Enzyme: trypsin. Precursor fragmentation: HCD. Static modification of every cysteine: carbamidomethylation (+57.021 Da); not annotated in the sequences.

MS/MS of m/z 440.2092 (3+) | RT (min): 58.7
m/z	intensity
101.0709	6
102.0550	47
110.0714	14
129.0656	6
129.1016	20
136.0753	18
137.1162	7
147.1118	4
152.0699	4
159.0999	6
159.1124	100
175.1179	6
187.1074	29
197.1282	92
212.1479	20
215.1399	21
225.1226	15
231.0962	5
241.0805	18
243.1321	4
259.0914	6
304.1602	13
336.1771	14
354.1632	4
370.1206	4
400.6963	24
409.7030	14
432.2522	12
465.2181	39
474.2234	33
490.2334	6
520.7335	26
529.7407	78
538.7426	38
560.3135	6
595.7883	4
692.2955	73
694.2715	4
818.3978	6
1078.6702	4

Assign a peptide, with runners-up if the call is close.
ELEEEEQKER
Probability correct: 99%

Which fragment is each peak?
  101.0709 Q immonium
  102.0550 a1
  175.1179 y1
  215.1399 a2
  225.1226 b2-H2O
  231.0962 internal EE-CO
  241.0805 internal EE-H2O
  243.1321 b2
  259.0914 internal EE
  304.1602 y2
  336.1771 y5-H2O++
  354.1632 b3-H2O
  400.6963 y6-H2O++
  409.7030 y6++
  432.2522 y3
  465.2181 y7-H2O++
  474.2234 y7++
  529.7407 y8-H2O++
  538.7426 y8++
  560.3135 y4
  818.3978 y6

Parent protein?
Baculoviral IAP repeat-containing protein 1 (NAIP, Q13075), residues 37 to 46.

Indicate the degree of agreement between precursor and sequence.
That is an error of +0.7 ppm, since the calculated m/z is 440.2089.

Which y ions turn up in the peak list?
y1, y2, y3, y4, y6, y7 and y8.

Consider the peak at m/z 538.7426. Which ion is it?
The annotation at m/z 538.7426 is y8++, which stands for the last 8 residues (EEEEQKER), charge 2+.